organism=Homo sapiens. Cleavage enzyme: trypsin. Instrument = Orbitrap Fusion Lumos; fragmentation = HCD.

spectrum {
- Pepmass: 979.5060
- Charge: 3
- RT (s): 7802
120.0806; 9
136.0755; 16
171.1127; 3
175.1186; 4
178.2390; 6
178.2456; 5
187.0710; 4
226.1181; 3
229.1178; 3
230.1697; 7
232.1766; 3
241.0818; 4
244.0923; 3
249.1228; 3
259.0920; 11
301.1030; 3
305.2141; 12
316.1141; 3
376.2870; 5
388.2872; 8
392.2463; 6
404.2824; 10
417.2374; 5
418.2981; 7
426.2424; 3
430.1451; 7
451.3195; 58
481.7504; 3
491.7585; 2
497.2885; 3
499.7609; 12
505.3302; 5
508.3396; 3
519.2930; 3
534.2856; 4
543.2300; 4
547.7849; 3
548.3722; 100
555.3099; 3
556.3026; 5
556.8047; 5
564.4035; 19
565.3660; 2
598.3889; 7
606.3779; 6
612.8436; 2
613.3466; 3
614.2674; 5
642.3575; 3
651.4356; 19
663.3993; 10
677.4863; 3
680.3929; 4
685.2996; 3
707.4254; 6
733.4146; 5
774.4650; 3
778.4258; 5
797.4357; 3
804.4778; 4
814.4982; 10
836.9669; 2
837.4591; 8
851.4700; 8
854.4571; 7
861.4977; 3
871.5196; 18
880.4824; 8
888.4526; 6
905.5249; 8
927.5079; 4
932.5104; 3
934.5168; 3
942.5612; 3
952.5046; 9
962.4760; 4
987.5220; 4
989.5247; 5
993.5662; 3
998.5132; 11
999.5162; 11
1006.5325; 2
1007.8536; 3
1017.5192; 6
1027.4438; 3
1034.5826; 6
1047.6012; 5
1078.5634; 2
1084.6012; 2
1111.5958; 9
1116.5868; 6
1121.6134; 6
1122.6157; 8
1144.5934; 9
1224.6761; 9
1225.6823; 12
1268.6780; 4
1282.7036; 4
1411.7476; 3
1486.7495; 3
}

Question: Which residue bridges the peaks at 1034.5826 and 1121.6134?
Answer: The difference is 87.0308, which corresponds to serine (S), residue mass 87.0320.

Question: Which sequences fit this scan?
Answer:
* (tmtpro)-SLTTSGM(ox)LLGEEEFSYGYSLK(tmtpro) (0.99)

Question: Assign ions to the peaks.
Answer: 120.0806: F immonium | 136.0755: Y immonium | 305.2141: tag ion | 316.1141: internal GEE | 392.2463: b1 | 451.3195: y1 | 505.3302: b2 | 564.4035: y2 | 606.3779: b3 | 651.4356: y3 | 707.4254: b4 | 814.4982: y4 | 851.4700: b6 | 871.5196: y5 | 934.5168: b7-CH4SO | 998.5132: b7 | 999.5162: b7 isotope | 1034.5826: y6 | 1047.6012: b8-CH4SO | 1111.5958: b8 | 1121.6134: y7 | 1224.6761: b9 | 1225.6823: b9 isotope | 1268.6780: y8

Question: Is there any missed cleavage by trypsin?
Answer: No missed sites.

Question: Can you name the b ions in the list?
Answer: b1, b2, b3, b4, b6, b7, b8 and b9.